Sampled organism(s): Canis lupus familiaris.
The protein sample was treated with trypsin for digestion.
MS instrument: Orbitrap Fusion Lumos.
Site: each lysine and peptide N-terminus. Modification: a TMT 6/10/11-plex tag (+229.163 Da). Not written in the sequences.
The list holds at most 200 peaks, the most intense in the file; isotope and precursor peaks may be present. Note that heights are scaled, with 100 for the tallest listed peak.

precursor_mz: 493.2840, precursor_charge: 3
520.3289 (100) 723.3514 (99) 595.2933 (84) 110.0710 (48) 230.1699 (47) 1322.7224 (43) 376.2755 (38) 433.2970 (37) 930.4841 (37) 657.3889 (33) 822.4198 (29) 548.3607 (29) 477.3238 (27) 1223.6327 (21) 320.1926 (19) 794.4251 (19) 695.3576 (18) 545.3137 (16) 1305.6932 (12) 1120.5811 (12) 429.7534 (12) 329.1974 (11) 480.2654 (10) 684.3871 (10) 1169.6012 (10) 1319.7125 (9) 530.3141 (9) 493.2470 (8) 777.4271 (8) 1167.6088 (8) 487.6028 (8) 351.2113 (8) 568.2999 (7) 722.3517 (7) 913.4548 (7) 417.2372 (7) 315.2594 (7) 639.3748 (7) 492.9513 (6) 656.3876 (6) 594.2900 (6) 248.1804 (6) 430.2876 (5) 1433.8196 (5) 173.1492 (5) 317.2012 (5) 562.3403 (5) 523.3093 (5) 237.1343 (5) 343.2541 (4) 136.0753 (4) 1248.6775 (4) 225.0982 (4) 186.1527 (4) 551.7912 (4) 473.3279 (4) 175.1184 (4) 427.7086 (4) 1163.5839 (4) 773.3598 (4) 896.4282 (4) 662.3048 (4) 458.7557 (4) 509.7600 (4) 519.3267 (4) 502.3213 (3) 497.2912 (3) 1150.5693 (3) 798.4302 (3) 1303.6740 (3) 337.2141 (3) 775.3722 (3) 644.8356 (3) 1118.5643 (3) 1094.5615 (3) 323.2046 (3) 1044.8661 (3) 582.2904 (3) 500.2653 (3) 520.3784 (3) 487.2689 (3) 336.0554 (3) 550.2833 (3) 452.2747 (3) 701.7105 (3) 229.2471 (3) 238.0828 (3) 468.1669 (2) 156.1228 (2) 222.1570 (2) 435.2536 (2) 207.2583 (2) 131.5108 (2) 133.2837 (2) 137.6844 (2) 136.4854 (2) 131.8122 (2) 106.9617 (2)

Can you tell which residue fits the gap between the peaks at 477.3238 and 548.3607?
The distance between the peaks is 71.0369, which fits the residue mass of alanine (A), 71.0371.

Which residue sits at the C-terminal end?
Lysine, K.

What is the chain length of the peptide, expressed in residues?
It has 9 residues.

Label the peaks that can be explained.
y1 376.2755, y2 477.3238, y3 548.3607, y5 777.4271, y8(2+) 568.2999, b1 343.2541, b2 430.2876, b3 545.3137, b4(2+) 351.2113, b6 930.4841, b8(2+) 551.7912, y6-NH3(2+) 458.7557, y8-NH3 1118.5643, b4-NH3 684.3871, b5-NH3 798.4302, b6-NH3 913.4548, a1 315.2594, intact tag 230.1699

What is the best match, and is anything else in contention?
ISDRNDATK (confidence 99%)

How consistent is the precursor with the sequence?
Expected m/z 493.2840; deviation 0.0 ppm.

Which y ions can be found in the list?
y1, y2, y3, y5 and y8.

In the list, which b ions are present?
b1, b2, b3, b4, b6 and b8.